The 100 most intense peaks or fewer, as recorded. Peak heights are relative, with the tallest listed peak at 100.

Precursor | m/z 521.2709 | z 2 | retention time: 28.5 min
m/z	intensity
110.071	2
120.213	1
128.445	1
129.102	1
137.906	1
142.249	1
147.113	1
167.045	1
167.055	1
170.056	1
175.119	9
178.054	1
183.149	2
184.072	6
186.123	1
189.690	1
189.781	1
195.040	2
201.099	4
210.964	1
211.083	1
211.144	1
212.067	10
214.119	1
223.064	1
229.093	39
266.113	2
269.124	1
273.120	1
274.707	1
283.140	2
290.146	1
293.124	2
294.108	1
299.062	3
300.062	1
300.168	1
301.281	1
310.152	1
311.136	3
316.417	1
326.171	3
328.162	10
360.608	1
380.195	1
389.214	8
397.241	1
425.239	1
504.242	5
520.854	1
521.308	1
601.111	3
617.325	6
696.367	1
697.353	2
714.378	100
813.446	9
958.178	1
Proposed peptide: NNVPIDVDR, high, 99%
Chemical formula: C43H72N14O16 | Calculated monoisotopic mass: 1040.5251 Da | Matched intensity: 84% | Bonds covered: 7 of 8 | Protein match: Major royal jelly protein 9 (Mrjp9, A0A7M6W880) | Residues: 64-72 | Taxon: Apis mellifera | Measured neutral mass: 1040.527 Da | Residues the ladder does not order: none
Fragment assignments: y1 175.119, y2 290.146, y3 389.214, y4 504.242, y5 617.325, y6 714.378, y7 813.446, b2 229.093, b3 328.162, y2-NH3 273.120, y6-H2O 696.367, y6-NH3 697.353, b2-H2O 211.083, b2-NH3 212.067, b3-H2O 310.152, b3-NH3 311.136, a2 201.099, a3 300.168, int PI-CO 183.149, int NV-CO 186.123, int PI 211.144, int NV 214.119, int PID 326.171, int VPID 425.239

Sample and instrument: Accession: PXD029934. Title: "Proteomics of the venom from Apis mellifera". Organism of origin: Apis mellifera. Proteo-transcriptomic and comparative genomic study of the origin of bee venom genes across hymenopteran genomes. This dataset holds a single shotgun proteomics run of crude honeybee venom used to validate transcriptome-predicted venom proteins. Sample conditions: material: crude venom. The digestion used trypsin. Acquisition was done on Q Exactive HF-X.